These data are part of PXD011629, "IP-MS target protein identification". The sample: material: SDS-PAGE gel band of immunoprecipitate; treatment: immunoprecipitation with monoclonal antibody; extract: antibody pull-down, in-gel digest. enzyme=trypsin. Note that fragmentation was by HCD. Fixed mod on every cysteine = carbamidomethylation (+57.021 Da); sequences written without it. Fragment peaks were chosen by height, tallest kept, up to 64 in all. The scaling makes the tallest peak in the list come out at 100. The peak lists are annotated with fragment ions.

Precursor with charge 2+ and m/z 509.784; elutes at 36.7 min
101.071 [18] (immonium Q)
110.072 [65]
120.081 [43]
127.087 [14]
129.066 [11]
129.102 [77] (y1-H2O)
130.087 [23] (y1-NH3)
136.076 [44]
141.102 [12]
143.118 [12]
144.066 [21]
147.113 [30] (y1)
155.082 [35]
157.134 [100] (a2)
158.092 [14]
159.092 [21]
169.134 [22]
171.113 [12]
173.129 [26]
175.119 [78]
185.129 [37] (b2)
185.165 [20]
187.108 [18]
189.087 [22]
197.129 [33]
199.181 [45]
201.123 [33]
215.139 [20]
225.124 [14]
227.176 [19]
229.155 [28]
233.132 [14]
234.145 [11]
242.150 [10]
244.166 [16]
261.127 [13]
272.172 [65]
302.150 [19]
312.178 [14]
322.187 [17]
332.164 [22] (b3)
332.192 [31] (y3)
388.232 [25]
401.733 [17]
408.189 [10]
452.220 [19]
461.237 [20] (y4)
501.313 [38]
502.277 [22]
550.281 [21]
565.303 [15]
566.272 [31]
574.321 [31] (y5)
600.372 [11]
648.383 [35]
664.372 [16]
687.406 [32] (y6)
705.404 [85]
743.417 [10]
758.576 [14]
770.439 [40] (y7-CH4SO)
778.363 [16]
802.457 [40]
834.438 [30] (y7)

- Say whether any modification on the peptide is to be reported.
  Yes, oxidation on M3.

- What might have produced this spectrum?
  AIM(+15.99)LLEGQK, probability 99%

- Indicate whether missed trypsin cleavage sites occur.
  The peptide contains none.

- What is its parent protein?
  Epimerase family protein SDR39U1 (SDR39U1, Q9NRG7, Homo sapiens), residues 258 to 266.

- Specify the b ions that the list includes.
  b2 and b3.